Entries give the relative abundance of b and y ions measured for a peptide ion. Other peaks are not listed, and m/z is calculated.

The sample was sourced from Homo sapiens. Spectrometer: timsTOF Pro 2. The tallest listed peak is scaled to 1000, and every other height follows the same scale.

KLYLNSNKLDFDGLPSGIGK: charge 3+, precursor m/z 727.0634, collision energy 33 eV
{558.325, 1000} <y(6)+>
{988.528, 960} <b(18)++>
{537.819, 733} <b(9)++>
{595.332, 703} <b(10)++>
{728.430, 673} <y(8)+>
{518.334, 614} <b(4)+>
{671.409, 555} <y(7)+>
{969.502, 555} <y(18)++>
{1017.039, 544} <b(19)++>
{1105.552, 525} <y(11)+>
{833.452, 505} <b(7)+>
{961.547, 475} <b(8)+>
{147.113, 465} <y(1)+>
{405.250, 465} <b(3)+>
{931.986, 456} <b(17)++>
{726.380, 436} <b(12)++>
{843.457, 436} <y(9)+>
{668.867, 426} <b(11)++>
{990.525, 406} <y(10)+>
{374.240, 396} <y(4)+>
{609.822, 356} <y(12)++>
{859.959, 317} <b(15)++>
{279.666, 307} <y(6)++>
{1621.858, 277} <b(14)+>
{481.277, 267} <b(8)++>
{632.377, 248} <b(5)+>
{811.433, 248} <b(14)++>
{1026.044, 248} <y(19)++>
{673.869, 198} <y(13)++>
{1218.636, 119} <y(12)+>
{887.970, 109} <y(17)++>
{461.272, 99} <y(5)+>
{831.428, 99} <y(16)++>
{1074.631, 99} <b(9)+>

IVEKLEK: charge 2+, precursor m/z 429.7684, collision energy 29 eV
{646.377, 1000} <y(5)+>
{745.445, 735} <y(6)+>
{389.239, 538} <y(3)+>
{470.297, 443} <b(4)+>
{276.155, 375} <y(2)+>
{517.334, 231} <y(4)+>
{342.202, 193} <b(3)+>
{583.381, 129} <b(5)+>
{712.424, 42} <b(6)+>

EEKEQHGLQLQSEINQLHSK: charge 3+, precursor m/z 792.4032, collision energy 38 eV
{660.831, 1000} <b(11)++>
{476.230, 646} <b(8)++>
{540.259, 629} <b(9)++>
{592.307, 621} <y(10)++>
{371.204, 543} <y(3)+>
{781.348, 440} <b(6)+>
{838.369, 440} <b(7)+>
{1192.596, 431} <b(10)+>
{528.278, 414} <y(9)++>
{1071.532, 405} <b(18)++>
{1320.654, 396} <b(11)+>
{648.849, 388} <y(11)++>
{946.461, 310} <b(16)++>
{839.473, 284} <y(7)+>
{259.092, 276} <b(2)+>
{484.288, 276} <y(4)+>
{644.289, 267} <b(5)+>
{704.347, 250} <b(12)++>
{866.460, 233} <y(15)++>
{1055.548, 207} <y(9)+>
{596.801, 198} <b(10)++>
{951.453, 181} <b(8)+>
{1115.048, 95} <b(19)++>
{1183.607, 95} <y(10)+>
{726.389, 86} <y(6)+>
{968.516, 86} <y(8)+>
{1296.691, 86} <y(11)+>

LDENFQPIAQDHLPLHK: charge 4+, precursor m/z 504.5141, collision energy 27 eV
{619.272, 1000} <b(5)+>
{494.309, 990} <y(4)+>
{358.161, 875} <b(3)+>
{634.859, 740} <y(11)++>
{529.791, 583} <y(9)++>
{472.204, 573} <b(4)+>
{397.256, 458} <y(3)+>
{1058.574, 375} <y(9)+>
{284.172, 344} <y(2)+>
{586.333, 323} <y(10)++>
{747.331, 281} <b(6)+>
{859.478, 208} <y(7)+>
{987.537, 125} <y(8)+>
{1171.658, 125} <y(10)+>
{494.272, 115} <y(8)++>
{744.452, 104} <y(6)+>

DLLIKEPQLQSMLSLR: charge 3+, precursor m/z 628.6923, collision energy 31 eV
{828.479, 1000} <y(14)++>
{586.826, 665} <y(10)++>
{771.937, 665} <y(13)++>
{706.392, 651} <y(6)+>
{809.477, 513} <b(7)+>
{712.424, 428} <b(6)+>
{1050.619, 421} <b(9)+>
{288.203, 375} <y(2)+>
{834.450, 375} <y(7)+>
{342.202, 362} <b(3)+>
{619.360, 316} <y(5)+>
{375.235, 296} <y(3)+>
{488.319, 283} <y(4)+>
{229.118, 270} <b(2)+>
{1172.646, 191} <y(10)+>
{455.286, 184} <b(4)+>
{715.395, 178} <y(12)++>
{1075.593, 164} <y(9)+>
{1301.688, 158} <y(11)+>
{937.535, 79} <b(8)+>
{947.534, 66} <y(8)+>

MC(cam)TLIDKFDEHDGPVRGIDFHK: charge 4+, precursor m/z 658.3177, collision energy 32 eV
{393.126, 1000} <b(3)+>
{431.240, 926} <y(3)+>
{620.825, 901} <y(11)++>
{563.312, 839} <y(10)++>
{811.390, 741} <y(14)++>
{689.355, 691} <y(12)++>
{753.876, 679} <y(13)++>
{284.172, 654} <y(2)+>
{1124.511, 629} <b(9)+>
{948.971, 568} <y(16)++>
{486.275, 543} <y(8)++>
{436.741, 469} <y(7)++>
{506.210, 284} <b(4)+>
{1006.485, 284} <y(17)++>
{884.924, 148} <y(15)++>
{1063.027, 148} <y(18)++>
{716.373, 123} <y(6)+>

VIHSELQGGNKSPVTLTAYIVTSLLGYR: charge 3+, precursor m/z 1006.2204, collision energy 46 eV
{908.520, 1000} <y(8)+>
{350.219, 845} <b(3)+>
{1356.752, 605} <y(12)+>
{395.204, 437} <y(3)+>
{508.288, 352} <y(4)+>
{1104.605, 352} <b(21)++>
{1469.836, 324} <y(13)+>
{621.372, 310} <y(5)+>
{807.436, 310} <b(7)+>
{1184.667, 169} <y(10)+>
{1250.649, 155} <b(12)+>
{1021.604, 141} <y(9)+>
{1163.617, 141} <b(11)+>

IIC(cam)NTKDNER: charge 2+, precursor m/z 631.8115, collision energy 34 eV
{1036.448, 1000} <y(8)+>
{661.326, 648} <y(5)+>
{533.231, 603} <y(4)+>
{418.204, 593} <y(3)+>
{876.417, 488} <y(7)+>
{762.374, 402} <y(6)+>
{387.206, 168} <b(3)+>
{730.392, 138} <b(6)+>
{227.175, 128} <b(2)+>
{1149.532, 123} <y(9)+>
{845.419, 106} <b(7)+>
{304.162, 101} <y(2)+>
{1088.504, 93} <b(9)+>
{602.297, 65} <b(5)+>
{501.249, 63} <b(4)+>